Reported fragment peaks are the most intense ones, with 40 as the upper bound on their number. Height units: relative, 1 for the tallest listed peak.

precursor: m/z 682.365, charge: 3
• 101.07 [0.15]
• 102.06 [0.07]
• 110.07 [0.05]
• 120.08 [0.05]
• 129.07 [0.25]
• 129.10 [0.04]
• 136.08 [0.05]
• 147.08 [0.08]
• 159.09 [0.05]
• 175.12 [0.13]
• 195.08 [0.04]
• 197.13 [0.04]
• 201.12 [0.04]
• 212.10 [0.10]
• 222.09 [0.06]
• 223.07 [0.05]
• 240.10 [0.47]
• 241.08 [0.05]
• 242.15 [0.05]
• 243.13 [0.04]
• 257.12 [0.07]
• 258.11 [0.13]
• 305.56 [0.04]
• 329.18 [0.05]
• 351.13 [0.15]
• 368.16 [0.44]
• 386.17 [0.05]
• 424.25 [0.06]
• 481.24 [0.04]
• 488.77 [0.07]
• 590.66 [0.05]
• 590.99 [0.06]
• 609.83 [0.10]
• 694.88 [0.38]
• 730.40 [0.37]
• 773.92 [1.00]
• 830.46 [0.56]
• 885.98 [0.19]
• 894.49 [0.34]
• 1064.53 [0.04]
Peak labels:
101.07	imm. Q
102.06	a(1)+
120.08	imm. F
129.07	int AG
175.12	y(1)+
201.12	int LS
240.10	b(2)-H2O+
241.08	b(2)-NH3+
242.15	int QL
243.13	int IE
257.12	int QQ
258.11	b(2)+
329.18	int QLS
368.16	b(3)-H2O+
386.17	b(3)+
424.25	y(6)++
481.24	b(4)-H2O+
488.77	y(7)++
609.83	y(9)++
694.88	y(11)++
730.40	y(12)++
773.92	y(13)++
830.46	y(14)++
885.98	y(15)-NH3++
894.49	y(15)++
Potential peptides:
#1 EQQLSAGIIEELRQFQR (0.99)
Molecular formula: C88H145N27O29; Calculated mass: 2044.0702 Da; Intensity explained: 85%; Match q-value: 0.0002; Protein match: Sushi repeat-containing protein SRPX2 (Srpx2, Q8R054); Protein's organism: Mus musculus; Neutral mass: 2044.073 Da; Order taken from the database: E1-Q2, G7-I8, I9-E10, L12-Q16

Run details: Organism of origin: Mus musculus. Bone/cartilage: DTT/IAA, 4 M GuHCl, trypsin; plasma and cryomilled skin: urea/SDS extraction, methanol/chloroform precipitation, trypsin; C18 SPE. Nano-LC (50 cm EASY-Spray, 60 min gradient) on Orbitrap Fusion Lumos or Q Exactive HF. Conditions of this sample: treatment: pulsed SILAC heavy lysine diet. The protein sample was treated with trypsin for digestion. Fragmentation used: HCD.